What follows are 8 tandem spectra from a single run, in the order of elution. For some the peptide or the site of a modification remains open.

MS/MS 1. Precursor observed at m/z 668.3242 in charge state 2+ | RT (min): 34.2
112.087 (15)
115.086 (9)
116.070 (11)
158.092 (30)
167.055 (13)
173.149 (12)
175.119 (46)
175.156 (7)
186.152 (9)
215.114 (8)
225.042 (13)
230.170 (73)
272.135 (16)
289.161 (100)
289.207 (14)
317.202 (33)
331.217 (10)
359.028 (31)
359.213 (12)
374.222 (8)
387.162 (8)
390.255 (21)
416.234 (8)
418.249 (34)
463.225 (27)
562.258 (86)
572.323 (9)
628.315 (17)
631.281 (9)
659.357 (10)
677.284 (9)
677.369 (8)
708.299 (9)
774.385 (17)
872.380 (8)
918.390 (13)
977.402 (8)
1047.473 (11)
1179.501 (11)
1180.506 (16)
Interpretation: (+229.16)-STPGSN(+0.98)SADGGR [0.90]
Matched peaks:
- imm(R-NH3), 112.087
- y1-NH3+, 158.092
- y1+, 175.119
- y2-NH3+, 215.114
- whole tag, 230.170
- y3-NH3+, 272.135
- y3+, 289.161
- a1+, 289.207
- b1+, 317.202
- y4-NH3+, 387.162
- a2+, 390.255
- b2+, 418.249
- y6+, 562.258
- b4+, 572.323
- b5+, 659.357
- y7+, 677.284
- b6+, 774.385
- y10+, 918.390
- b9+, 1047.473

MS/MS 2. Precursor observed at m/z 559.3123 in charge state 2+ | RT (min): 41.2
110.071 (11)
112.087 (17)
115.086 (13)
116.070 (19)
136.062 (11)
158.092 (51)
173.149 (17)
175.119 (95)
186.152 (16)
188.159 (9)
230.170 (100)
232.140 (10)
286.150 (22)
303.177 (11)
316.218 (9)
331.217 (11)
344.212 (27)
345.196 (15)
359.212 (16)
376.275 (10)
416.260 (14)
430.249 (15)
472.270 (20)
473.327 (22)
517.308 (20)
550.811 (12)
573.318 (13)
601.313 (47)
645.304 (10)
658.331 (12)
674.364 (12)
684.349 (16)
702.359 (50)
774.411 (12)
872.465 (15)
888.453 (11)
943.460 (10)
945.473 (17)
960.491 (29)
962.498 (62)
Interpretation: (+229.16)-NQQ(+0.98)TIGAR [0.98]
Matched peaks:
- imm(R-NH3), 112.087
- y1-NH3+, 158.092
- y1+, 175.119
- whole tag, 230.170
- y3-NH3+, 286.150
- y3+, 303.177
- a1+, 316.218
- b1+, 344.212
- y4+, 416.260
- b2+, 472.270
- y5+, 517.308
- a3+, 573.318
- b3+, 601.313
- a4+, 674.364
- b4-H2O+, 684.349
- b4+, 702.359
- y7+, 774.411
- b6+, 872.465

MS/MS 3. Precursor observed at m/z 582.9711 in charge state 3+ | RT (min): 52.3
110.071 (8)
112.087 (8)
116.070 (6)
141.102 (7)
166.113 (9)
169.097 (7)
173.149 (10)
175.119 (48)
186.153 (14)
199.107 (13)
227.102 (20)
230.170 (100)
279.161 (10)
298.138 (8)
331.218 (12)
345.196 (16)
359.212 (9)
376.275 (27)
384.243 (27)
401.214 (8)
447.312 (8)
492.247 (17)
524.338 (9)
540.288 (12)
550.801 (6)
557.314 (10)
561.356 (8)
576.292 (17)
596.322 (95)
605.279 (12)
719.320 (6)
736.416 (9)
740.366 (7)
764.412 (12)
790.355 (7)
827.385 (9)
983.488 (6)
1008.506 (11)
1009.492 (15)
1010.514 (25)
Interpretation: (+229.16)-PGPDPAPEAEPERR [0.90]
Matched peaks:
- imm(R-NH3), 112.087
- internal PA-CO, 141.102
- y2++, 166.113
- internal PA, 169.097
- y1+, 175.119
- internal PE-CO, 199.107
- internal PE, 227.102
- whole tag, 230.170
- y4++, 279.161
- internal APE, 298.138
- y2+, 331.218
- b2+, 384.243
- y8++, 492.247
- y4-NH3+, 540.288
- y4+, 557.314
- y10++, 576.292
- b4+, 596.322
- a6+, 736.416
- y6-NH3+, 740.366
- b6+, 764.412
- y8+, 983.488

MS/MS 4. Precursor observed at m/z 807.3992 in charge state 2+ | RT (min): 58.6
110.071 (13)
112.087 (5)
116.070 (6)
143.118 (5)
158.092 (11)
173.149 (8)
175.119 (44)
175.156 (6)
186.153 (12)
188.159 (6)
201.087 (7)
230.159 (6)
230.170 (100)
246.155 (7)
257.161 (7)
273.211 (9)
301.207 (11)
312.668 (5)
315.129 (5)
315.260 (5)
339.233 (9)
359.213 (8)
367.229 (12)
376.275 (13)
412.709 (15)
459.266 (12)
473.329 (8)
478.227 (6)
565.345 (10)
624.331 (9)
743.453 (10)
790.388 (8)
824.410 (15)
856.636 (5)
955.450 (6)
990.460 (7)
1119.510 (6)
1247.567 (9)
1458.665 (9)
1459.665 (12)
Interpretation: (+229.16)-HQEAEMAQ(+0.98)NAVR [0.95]
Matched peaks:
- imm(H), 110.071
- imm(R-NH3), 112.087
- y1-NH3+, 158.092
- y1+, 175.119
- whole tag, 230.170
- y2-NH3+, 257.161
- internal AQ(+0.98)N, 315.129
- a1+, 339.233
- b1+, 367.229
- y4+, 459.266
- b6++, 478.227
- b3+, 624.331
- y7+, 790.388
- b5+, 824.410
- b6+, 955.450
- y9+, 990.460
- y10+, 1119.510
- y11+, 1247.567

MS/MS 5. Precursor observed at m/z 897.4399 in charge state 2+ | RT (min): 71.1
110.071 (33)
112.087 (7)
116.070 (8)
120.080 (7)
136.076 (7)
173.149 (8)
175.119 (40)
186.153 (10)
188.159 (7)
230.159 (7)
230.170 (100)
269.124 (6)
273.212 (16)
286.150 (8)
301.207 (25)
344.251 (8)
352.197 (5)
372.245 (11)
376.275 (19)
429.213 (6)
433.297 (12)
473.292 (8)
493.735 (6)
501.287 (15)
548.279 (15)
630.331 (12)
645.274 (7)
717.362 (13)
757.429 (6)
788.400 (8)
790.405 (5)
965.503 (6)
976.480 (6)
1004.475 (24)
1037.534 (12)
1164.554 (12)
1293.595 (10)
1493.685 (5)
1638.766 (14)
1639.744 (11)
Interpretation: (+229.16)-AAEESASQ(+0.98)IQ(+0.98)SSAQR [0.98]
Matched peaks:
- imm(R-NH3), 112.087
- y1+, 175.119
- whole tag, 230.170
- a1+, 273.212
- y2-NH3+, 286.150
- b1+, 301.207
- a2+, 344.251
- b2+, 372.245
- a3+, 473.292
- b3+, 501.287
- y5+, 548.279
- b4+, 630.331
- b5+, 717.362
- b6+, 788.400
- y7+, 790.405
- a8+, 976.480
- b8+, 1004.475
- y11+, 1164.554
- y12+, 1293.595
- y14+, 1493.685

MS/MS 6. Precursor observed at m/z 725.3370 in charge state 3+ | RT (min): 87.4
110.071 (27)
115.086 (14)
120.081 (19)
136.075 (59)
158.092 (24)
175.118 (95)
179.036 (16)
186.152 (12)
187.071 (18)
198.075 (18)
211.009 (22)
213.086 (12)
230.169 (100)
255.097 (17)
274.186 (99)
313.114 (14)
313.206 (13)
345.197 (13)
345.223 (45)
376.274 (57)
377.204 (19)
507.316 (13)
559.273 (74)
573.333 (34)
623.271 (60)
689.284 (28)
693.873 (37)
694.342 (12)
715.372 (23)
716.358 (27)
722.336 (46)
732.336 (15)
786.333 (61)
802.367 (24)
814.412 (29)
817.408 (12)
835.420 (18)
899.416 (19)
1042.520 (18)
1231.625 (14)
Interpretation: (+229.16)-M(+15.99)MDYLQGSGETPQ(+0.98)TDVR [0.75]; (+229.16)-M(+15.99)MDYLQ(+0.98)GSGETPQTDVR [0.10]
The fragments leave the site open.
Matched peaks, assuming the first:
- imm(Y), 136.075
- y1-NH3+, 158.092
- y1+, 175.118
- whole tag, 230.169
- y2+, 274.186
- b1+, 377.204
- b3-CH4SO+, 559.273
- b3+, 623.271
- y6+, 716.358
- b4-CH4SO+, 722.336
- b4+, 786.333
- y7+, 817.408
- b5-CH4SO+, 835.420
- b5+, 899.416

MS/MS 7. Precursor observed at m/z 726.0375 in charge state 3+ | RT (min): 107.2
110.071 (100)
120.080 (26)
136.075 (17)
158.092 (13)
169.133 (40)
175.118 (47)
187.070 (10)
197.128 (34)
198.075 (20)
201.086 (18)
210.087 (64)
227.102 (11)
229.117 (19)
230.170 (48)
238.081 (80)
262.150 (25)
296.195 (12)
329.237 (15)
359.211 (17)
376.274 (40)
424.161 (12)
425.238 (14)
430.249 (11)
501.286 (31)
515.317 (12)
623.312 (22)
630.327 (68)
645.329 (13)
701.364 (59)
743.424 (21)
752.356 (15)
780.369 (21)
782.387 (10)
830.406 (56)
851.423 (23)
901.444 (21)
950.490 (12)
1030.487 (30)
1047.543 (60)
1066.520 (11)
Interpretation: (+229.16)-EAAEAEAEVPVVQ(+0.98)YVGER [0.99]
Matched peaks:
- imm(Y), 136.075
- y1-NH3+, 158.092
- internal VP-CO, 169.133
- y1+, 175.118
- internal GE, 187.070
- internal VP, 197.128
- internal AE, 201.086
- internal EV, 229.117
- whole tag, 230.170
- internal VPV, 296.195
- b1+, 359.211
- internal EVPV, 425.238
- b2+, 430.249
- b3+, 501.286
- y5+, 623.312
- b4+, 630.327
- b5+, 701.364
- y6+, 752.356
- b6+, 830.406
- y7+, 851.423
- b7+, 901.444
- y8+, 950.490
- b8+, 1030.487
- y9+, 1047.543

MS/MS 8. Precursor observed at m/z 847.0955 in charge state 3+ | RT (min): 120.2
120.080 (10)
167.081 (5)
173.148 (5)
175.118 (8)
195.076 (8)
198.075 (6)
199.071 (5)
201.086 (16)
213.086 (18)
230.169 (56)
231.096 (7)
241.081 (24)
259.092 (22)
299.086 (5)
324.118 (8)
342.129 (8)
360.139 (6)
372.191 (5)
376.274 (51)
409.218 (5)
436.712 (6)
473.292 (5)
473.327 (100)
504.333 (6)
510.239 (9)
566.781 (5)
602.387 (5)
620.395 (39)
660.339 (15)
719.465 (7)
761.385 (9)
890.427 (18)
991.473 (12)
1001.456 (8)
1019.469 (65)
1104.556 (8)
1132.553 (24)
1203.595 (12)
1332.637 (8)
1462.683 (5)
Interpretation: (+229.16)-SDK(+100.02)TEEIAEEEETVFPK(+229.16) [0.90]
Matched peaks:
- imm(F), 120.080
- internal AE, 201.086
- internal TE-H2O, 213.086
- whole tag, 230.169
- internal TE, 231.096
- internal EE-H2O, 241.081
- internal EE, 259.092
- internal TEE-H2O, 342.129
- internal TEE, 360.139
- b4-H2O++, 372.191
- y1+, 376.274
- b5-H2O++, 436.712
- y2+, 473.327
- b6++, 510.239
- b7++, 566.781
- y3-H2O+, 602.387
- y3+, 620.395
- b3+, 660.339
- y4+, 719.465
- b4+, 761.385
- b5+, 890.427
- a6+, 991.473
- b6-H2O+, 1001.456
- b6+, 1019.469
- a7+, 1104.556
- b7+, 1132.553
- b8+, 1203.595
- b9+, 1332.637

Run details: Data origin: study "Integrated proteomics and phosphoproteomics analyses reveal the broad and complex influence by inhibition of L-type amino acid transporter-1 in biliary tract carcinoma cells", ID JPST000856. organism=Homo sapiens. Sample conditions: strain: HuCCT1; material: biliary tract cancer cells; extract: whole proteome. For digestion, trypsin was used. Note that the instrument was Q Exactive.